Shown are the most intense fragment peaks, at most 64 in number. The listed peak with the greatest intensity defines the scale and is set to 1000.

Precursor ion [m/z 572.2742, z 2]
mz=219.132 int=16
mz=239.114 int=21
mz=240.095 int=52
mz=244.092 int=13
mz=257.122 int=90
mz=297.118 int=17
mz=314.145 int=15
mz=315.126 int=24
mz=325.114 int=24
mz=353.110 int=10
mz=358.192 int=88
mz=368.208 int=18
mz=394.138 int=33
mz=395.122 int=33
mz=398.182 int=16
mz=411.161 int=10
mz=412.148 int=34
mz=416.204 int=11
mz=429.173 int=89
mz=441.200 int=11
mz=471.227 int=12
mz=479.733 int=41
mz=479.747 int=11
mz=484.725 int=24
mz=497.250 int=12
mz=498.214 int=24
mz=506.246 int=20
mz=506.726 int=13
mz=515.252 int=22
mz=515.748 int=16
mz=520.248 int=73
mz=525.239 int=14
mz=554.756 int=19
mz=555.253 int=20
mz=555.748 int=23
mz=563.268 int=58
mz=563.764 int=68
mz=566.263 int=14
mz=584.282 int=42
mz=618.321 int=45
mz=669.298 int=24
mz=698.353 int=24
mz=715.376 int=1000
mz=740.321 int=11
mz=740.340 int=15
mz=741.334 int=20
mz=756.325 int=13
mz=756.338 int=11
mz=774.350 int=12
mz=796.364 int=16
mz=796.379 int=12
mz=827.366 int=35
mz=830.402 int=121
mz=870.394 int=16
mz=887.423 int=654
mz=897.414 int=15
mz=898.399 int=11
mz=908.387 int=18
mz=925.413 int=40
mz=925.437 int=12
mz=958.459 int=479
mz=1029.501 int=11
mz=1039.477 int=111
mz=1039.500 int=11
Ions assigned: 219.13 (y2); 239.11 (b3-H2O); 240.10 (b3-NH3); 244.09 (internal-AGD); 257.12 (b3); 297.12 (b4-NH3); 314.15 (b4); 358.19 (y6++); 411.16 (b5-H2O); 412.15 (b5-NH3); 429.17 (b5); 479.73 (y9++); 497.25 (internal-PNRE); 498.21 (b10-NH3++); 506.25 (y10-H2O++); 506.73 (b10++); 515.25 (y10++); 563.27 (parent-H2O++); 563.76 (parent-NH3++); 584.28 (internal-PNRES); 618.32 (y5); 698.35 (y6-NH3); 715.38 (y6); 796.36 (b8); 830.40 (y7); 870.39 (y8-NH3); 887.42 (y8); 897.41 (a9); 908.39 (b9-NH3); 925.41 (b9); 958.46 (y9); 1029.50 (y10)
Possible identities:
1. NAAGDPNRESL (99%)
Modified residues: none | Formula: C45H74N16O19 | Monoisotopic mass: 1142.5316 Da | Taxon: Mus musculus | Neutral mass: 1142.534 Da | Residues the ladder does not order: N7-R8

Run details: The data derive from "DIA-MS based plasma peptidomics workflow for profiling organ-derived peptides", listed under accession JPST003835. organism=Mus musculus. Conditions of this sample: material: pancreas; extract: endogenous peptide extract. The peptides went into the measurement without being digested by a protease. Instrument for these spectra: timsTOF HT.